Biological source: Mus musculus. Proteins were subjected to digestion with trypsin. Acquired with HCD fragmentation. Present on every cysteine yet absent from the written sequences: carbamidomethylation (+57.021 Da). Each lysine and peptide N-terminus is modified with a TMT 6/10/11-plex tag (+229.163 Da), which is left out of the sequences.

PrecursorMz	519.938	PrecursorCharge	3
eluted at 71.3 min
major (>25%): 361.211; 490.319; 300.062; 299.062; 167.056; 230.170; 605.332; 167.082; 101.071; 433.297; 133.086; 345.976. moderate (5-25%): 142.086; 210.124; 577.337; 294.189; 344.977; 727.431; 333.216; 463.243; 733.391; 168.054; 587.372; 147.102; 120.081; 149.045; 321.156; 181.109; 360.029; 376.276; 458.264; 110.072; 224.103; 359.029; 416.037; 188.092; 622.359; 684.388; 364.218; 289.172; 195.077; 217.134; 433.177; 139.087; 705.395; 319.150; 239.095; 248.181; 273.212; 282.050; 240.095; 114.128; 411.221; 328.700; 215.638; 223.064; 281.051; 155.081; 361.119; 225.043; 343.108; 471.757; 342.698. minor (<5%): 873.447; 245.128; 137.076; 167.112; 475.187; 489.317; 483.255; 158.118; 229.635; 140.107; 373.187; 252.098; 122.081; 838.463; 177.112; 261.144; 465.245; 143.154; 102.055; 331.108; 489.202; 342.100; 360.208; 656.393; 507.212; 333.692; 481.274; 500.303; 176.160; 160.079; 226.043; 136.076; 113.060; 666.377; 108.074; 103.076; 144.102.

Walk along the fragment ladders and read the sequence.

The neutral mass of the precursor (m/z 519.938, 3+) is 1556.792 Da.

Here is the y series, read from the C-terminus and starting from water plus a proton (19.018):
y1 376.276: +357.258 = K(+229.16)
y2 433.297: +57.021 = G
y3 490.319: +57.022 = G
y4 587.372: +97.053 = P
Remaining mass between the last y ion and MH+: 970.43 = a stretch that the mass alone does not identify

b series, N-terminal end first, starting from the mass of a proton (1.007):
b1 361.211: +360.204 = M with the terminal +229.16
b2 458.264: +97.053 = P
b3 605.332: +147.068 = F
b4 733.391: +128.059 = Q

The complement of y 587.372 lies 238.04 from b 733.391: a stretch that the mass alone does not identify

These steps get as far as MPFQ<gap 238.04>PGGK, leaving the gaps open.

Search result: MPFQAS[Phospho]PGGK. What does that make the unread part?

AS[Phospho] weighs 238.035, for the gap of 238.04.
The whole peptide comes to 1556.783 Da, against 1556.792 measured.

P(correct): 0.99
Peak labels: y1 (376.276) | y2 (433.297) | y3 (490.319) | y4 (587.372) | y4(2+) (294.189) | b1 (361.211) | b2 (458.264) | b3 (605.332) | b4 (733.391) | y5-98 (656.393) | y5-98(2+) (328.700) | y6-98 (727.431) | y6-98(2+) (364.218) | b6-98 (873.447) | a1 (333.216) | a3 (577.337) | a4 (705.395) | int(PFQ) (373.187) | immonium Q (101.071) | immonium F (120.081) | intact tag (230.170)